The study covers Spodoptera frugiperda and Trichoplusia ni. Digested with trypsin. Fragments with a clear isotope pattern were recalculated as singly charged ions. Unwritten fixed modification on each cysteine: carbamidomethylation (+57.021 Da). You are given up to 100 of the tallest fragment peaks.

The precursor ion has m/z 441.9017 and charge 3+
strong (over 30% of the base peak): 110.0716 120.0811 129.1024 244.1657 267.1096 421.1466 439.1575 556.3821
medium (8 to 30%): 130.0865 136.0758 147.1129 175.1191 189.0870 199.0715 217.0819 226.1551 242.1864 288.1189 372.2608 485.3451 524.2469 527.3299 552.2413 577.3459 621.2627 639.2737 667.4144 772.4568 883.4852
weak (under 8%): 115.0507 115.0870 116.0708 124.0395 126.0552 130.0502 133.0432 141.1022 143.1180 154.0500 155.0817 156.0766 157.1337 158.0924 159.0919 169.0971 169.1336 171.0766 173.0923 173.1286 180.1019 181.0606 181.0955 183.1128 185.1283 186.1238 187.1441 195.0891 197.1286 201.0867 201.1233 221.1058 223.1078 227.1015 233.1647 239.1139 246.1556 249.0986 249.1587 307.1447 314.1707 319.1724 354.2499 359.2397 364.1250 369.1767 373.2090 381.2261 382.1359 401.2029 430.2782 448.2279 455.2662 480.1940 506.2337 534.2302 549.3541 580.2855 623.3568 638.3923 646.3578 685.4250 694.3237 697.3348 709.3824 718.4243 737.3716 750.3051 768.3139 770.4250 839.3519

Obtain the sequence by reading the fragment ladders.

The precursor's neutral mass is 1322.683 Da, given m/z 441.9017 and charge 3+.

y fragments, read from the C-terminus, starting with one water and one proton (19.018):
y1 147.1129: +128.0951 = K
y2 244.1657: +97.0528 = P
y3 372.2608: +128.0951 = K
y4 485.3451: +113.0843 = L/I
y5 556.3821: +71.0370 = A
y6 685.4250: +129.0429 = E
y7 772.4568: +87.0318 = S
Delta mass, final y ion to intact peptide (MH+): 551.23 = a gap, left open

We read the b series from the N-terminus, starting from a proton (1.007):
b2 267.1096: +266.1023 = perhaps E + H (order unknown)
b3 382.1359: +115.0263 = perhaps D
b4 439.1575: +57.0216 = G
b5 552.2413: +113.0838 = L/I
b6 639.2737: +87.0324 = S
b7 768.3139: +129.0402 = E
b8 839.3519: +71.0380 = A

These singly charged ions give only part of the sequence: [266.1023 Da][115.0263 Da]GLSEALKPK. Read L as L or I.

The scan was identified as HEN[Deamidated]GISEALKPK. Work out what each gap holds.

- HE: calculated 266.102, observed 266.1023
- N[Deamidated]: calculated 115.027, observed 115.0263
Peptide mass: 1322.683 Da (calculated).

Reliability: confident
Annotation:
| m/z | ion |
|---|---|
| 147.1129 | y1 |
| 244.1657 | y2 |
| 372.2608 | y3 |
| 485.3451 | y4 |
| 556.3821 | y5 |
| 685.4250 | y6 |
| 772.4568 | y7 |
| 267.1096 | b2 |
| 382.1359 | b3 |
| 439.1575 | b4 |
| 552.2413 | b5 |
| 639.2737 | b6 |
| 768.3139 | b7 |
| 839.3519 | b8 |
| 129.1024 | y1-H2O |
| 130.0865 | y1-NH3 |
| 226.1551 | y2-H2O |
| 354.2499 | y3-H2O |
| 667.4144 | y6-H2O |
| 249.0986 | b2-H2O |
| 364.1250 | b3-H2O |
| 421.1466 | b4-H2O |
| 534.2302 | b5-H2O |
| 621.2627 | b6-H2O |
| 750.3051 | b7-H2O |
| 580.2855 | b11-H2O(2+) |
| 239.1139 | a2 |
| 524.2469 | a5 |
| 157.1337 | int. AL-CO |
| 173.0923 | int. EA-CO |
| 173.1286 | int. IS-CO |
| 183.1128 | int. IS-H2O |
| 185.1283 | int. AL |
| 189.0870 | int. SE-CO |
| 199.0715 | int. SE-H2O |
| 201.0867 | int. EA |
| 201.1233 | int. IS |
| 217.0819 | int. SE |
| 242.1864 | int. LK |
| 288.1189 | int. SEA |
| 314.1707 | int. EAL |
| 401.2029 | int. ISEA |
| 110.0716 | imm. H |